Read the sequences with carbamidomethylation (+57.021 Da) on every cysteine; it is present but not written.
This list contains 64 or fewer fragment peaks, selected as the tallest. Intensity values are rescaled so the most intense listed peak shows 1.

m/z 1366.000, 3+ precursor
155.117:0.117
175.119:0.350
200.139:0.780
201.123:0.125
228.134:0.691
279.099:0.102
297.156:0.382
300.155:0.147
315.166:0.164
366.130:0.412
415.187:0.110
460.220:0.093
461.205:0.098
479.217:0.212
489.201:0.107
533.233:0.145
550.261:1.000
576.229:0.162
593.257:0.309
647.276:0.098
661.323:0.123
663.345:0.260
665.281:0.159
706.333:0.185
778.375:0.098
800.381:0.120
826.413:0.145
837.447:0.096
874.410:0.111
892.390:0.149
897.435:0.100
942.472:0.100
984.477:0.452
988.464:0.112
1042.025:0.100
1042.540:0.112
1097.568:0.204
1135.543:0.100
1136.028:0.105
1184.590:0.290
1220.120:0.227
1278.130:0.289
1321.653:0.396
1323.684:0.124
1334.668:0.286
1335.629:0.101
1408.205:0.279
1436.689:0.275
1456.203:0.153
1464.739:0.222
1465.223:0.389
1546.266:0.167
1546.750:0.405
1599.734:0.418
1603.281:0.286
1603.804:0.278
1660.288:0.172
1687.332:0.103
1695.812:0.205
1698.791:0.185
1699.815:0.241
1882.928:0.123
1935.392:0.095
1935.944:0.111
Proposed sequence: NISYDIADLYNFIDGLADLSALVYDHSISAYLPYDR (prob. 99%)
Theoretical neutral mass: 4094.9789 Da
Bonds covered: 23 of 35
Taxon: Arabidopsis thaliana
Precursor neutral mass: 4094.978 Da
Stretches of unproven order: N1-I2, Y4-D5, N11-D14, G15-D18, L19-S20, A21-L22, P33-D35
Annotation:
175.119 y(1)
200.139 a(2)
201.123 int. IS
228.134 b(2)
279.099 int. YD
297.156 b(3)-H2O
300.155 int. DIA
315.166 b(3)
366.130 int. SYD
460.220 b(4)-H2O
461.205 b(4)-NH3
533.233 y(4)-NH3
550.261 y(4)
576.229 b(5)-NH3
593.257 b(5)
661.323 y(11)^2+
663.345 y(5)
706.333 b(6)
800.381 y(13)^2+
826.413 y(6)
874.410 b(8)-H2O
892.390 b(8)
897.435 y(7)
984.477 y(8)
988.464 b(9)-NH3
1042.025 y(18)^2+
1097.568 y(9)
1184.590 y(10)
1220.120 y(22)^2+
1321.653 y(11)
1436.689 y(12)
1456.203 y(26)-NH3^2+
1464.739 y(26)^2+
1546.266 y(27)^2+
1599.734 y(13)
1660.288 y(29)^2+
1687.332 y(30)-NH3^2+
1695.812 y(30)^2+
1698.791 y(14)
1882.928 y(16)

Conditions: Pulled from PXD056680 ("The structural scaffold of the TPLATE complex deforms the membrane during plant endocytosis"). The sample was obtained from Arabidopsis thaliana. Proteins were proteolysed with trypsin.